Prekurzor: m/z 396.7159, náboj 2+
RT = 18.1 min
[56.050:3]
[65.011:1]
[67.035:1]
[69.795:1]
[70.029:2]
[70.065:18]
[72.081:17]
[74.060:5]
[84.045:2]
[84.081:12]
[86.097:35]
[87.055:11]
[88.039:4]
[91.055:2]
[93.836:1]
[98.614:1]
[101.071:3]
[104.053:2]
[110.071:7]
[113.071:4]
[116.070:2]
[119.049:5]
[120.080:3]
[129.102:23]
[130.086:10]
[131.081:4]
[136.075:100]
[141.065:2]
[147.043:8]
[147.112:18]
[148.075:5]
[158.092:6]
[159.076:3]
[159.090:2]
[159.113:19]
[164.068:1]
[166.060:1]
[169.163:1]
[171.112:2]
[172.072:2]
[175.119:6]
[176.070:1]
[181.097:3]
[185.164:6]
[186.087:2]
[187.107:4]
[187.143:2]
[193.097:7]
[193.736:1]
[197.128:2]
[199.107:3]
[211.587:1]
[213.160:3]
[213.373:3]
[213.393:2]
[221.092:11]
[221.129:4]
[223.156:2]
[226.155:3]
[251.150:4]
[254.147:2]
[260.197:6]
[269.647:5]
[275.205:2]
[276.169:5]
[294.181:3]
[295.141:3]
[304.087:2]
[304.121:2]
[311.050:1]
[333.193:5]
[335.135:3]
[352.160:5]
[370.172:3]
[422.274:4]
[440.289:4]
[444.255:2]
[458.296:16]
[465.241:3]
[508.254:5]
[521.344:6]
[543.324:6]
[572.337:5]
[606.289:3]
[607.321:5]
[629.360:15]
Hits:
* YGNPTIK: 99%
Mods: none
Precursor error: -0.6 ppm
Bond coverage: 5 of 6
Order taken from the database: P4-T5
Annotation: 136.075 [Imm-Y], 86.097 [Imm-L/I], 129.102 [y1-H2O], 70.065 [Imm-P], 147.112 [y1], 458.296 [y4], 629.360 [y6], 84.081 [Imm-K-NH3], 87.055 [Imm-N], 221.092 [b2], 130.086 [y1-NH3], 193.097 [a2], 260.197 [y2], 74.060 [Imm-T], 572.337 [y5], 440.289 [y4-H2O], 181.097 [internal PT-H2O], 199.107 [internal PT], 370.172 [internal GNPT], 335.135 [b3], 172.072 [internal GN], 171.112 [internal PT-CO]

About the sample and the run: The sample was obtained from Maribacter sp. MAR_2009_72. Recorded for this sample: strain: MAR_2009_72 (DSM 29384); material: cells; medium: HaHa_100V with 0.3 g/L casamino acids; treatment: galactose; dose: 2 g/L; time: harvest at OD600 0.25. Proteins were proteolysed with trypsin. Instrument used: Q Exactive HF. Fragmentation used: HCD.